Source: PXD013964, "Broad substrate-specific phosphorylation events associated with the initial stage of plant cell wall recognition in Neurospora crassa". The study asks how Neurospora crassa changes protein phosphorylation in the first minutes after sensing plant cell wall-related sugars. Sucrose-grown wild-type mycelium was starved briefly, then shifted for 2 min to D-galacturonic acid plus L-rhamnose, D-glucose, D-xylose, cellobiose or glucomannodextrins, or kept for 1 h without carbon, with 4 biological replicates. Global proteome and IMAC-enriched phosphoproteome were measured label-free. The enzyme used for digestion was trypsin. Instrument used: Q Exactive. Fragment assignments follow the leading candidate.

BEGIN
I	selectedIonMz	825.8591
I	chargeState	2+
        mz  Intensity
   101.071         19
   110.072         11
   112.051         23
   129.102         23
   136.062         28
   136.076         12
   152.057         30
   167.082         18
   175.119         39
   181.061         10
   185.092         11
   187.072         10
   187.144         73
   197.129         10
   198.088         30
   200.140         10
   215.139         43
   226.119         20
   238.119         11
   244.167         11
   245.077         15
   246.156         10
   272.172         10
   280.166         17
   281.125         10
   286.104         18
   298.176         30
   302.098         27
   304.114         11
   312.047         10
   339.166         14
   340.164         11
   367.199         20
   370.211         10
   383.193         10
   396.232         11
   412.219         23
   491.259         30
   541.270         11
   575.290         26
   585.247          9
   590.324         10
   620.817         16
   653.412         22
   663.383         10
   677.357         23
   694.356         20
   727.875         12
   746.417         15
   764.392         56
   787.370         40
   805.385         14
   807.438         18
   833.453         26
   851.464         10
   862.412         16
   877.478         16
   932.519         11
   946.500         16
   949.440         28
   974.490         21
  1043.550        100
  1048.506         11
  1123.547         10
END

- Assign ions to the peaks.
  101.071 [Q immonium], 175.119 [y1], 187.144 [a2], 197.129 [b2-H2O], 215.139 [b2], 298.176 [b3-H3PO4], 412.219 [b4-H3PO4], 491.259 [y4], 590.324 [y5], 677.357 [y6], 764.392 [y7], 877.478 [y8], 946.500 [y9-H3PO4], 1043.550 [y10-H3PO4]

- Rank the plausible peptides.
  TLT(+79.97)NPS(+79.97)ISSVSTQR
Probability: 0.95

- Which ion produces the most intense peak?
  mz=1043.550; ion=y10-H3PO4; description=the last 10 residues (PSISSVSTQR), charge 1+ after loss of phosphoric acid